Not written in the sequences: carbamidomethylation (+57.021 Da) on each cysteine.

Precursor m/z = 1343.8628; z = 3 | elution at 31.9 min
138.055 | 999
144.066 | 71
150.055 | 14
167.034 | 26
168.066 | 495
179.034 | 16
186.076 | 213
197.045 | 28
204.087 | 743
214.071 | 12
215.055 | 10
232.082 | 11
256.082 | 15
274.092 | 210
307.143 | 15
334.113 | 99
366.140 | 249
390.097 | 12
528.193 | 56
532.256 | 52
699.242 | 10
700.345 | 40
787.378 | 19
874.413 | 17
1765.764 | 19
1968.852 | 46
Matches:
- LSCNSSGWSSPAPQCK plus an N-glycan near 2264 Da; its composition is open (confidence 90%)
Measured neutral mass: 4028.567 Da
Marked peaks: 307.143 is y2, 532.256 is y4, 700.345 is y6, 787.378 is y7, 874.413 is y8, 138.055 is HexNAc fragment, 144.066 is HexNAc fragment, 168.066 is HexNAc-2H2O, 186.076 is HexNAc-H2O, 204.087 is HexNAc, 366.140 is HexHexNAc, 528.193 is Hex2HexNAc, 1765.764 is Y0, 1968.852 is Y1

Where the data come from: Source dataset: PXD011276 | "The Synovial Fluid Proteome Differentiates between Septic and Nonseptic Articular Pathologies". Origin (species): Equus caballus. Recorded for this sample: material: synovial fluid; health: osteochondrosis; extract: ProteoMiner low-abundance protein enrichment, on-bead tryptic digest. Peptides were generated by digestion with trypsin. The instrument was Q Exactive.